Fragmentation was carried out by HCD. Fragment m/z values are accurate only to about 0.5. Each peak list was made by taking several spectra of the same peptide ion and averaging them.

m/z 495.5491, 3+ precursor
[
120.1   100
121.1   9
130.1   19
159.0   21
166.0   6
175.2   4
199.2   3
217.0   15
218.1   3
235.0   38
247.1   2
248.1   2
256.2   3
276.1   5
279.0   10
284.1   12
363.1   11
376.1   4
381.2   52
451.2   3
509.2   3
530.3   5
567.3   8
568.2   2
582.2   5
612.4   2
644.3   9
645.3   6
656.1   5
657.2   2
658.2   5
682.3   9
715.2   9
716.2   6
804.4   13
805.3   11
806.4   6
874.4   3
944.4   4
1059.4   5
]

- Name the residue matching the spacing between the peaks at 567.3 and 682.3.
  Spacing 115.0 -> aspartate (D), residue mass 115.0.

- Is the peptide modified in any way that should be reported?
  Modifications to report: none.

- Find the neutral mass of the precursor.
  1483.625 Da, obtained as 3 × (m/z − 1.00728).

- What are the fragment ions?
  y2 = 284.1, y3 = 381.2, y5 = 567.3, y6 = 682.3, y8 = 944.4, y9 = 1059.4, y9 2+ = 530.3, b5 = 656.1, y1-NH3 = 130.1, y3-H2O = 363.1, a2 = 235.0, Imm-F = 120.1, y5 iso1 = 568.2, b5 iso1 = 657.2

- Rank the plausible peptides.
  1. FDYDDFDSVPHK	very strong

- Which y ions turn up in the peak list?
  y2, y3, y5, y6, y8 and y9.

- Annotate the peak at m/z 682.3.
  m/z 682.3 represents y6, namely the last 6 residues (DSVPHK), charge 1+.

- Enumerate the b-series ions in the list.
  b5.